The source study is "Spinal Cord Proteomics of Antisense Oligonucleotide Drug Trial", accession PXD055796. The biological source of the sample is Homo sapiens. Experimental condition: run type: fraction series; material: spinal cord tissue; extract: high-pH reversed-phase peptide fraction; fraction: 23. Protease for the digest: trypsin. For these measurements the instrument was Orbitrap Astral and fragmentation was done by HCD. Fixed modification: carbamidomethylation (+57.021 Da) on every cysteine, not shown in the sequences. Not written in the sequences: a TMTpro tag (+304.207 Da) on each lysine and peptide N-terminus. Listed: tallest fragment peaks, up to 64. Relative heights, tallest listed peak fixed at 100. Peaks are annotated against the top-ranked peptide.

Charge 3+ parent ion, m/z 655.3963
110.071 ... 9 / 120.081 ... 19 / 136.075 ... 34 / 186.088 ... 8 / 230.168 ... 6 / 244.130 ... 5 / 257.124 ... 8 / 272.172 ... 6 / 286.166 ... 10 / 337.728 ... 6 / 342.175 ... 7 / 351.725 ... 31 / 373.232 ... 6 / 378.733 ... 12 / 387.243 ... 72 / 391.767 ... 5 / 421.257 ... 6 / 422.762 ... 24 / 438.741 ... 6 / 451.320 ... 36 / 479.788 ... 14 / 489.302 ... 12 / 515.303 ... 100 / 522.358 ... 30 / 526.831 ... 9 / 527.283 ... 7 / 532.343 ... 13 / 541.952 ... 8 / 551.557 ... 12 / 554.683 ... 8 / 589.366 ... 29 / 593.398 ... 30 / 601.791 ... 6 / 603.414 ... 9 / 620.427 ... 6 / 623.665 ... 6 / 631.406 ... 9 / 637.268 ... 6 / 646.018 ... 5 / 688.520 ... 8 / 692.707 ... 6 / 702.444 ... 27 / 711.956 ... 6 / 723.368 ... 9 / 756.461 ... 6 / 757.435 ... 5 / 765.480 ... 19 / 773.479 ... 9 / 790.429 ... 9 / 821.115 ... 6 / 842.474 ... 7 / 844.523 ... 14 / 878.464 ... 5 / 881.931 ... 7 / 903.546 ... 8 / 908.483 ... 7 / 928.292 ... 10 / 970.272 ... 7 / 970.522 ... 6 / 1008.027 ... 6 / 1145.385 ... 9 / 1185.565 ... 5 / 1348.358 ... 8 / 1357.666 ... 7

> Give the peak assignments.
244.13 is internal TAA, 257.12 is internal AAN, 451.32 is y1, 522.36 is y2, 589.37 is b3, 593.40 is y3, 702.44 is b4, 756.46 is b5-NH3, 765.48 is y5, 773.48 is b5, 844.52 is b6

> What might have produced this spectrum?
GLNLAANAAVTAAAK - very strong, 99%

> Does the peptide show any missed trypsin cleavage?
The peptide contains none.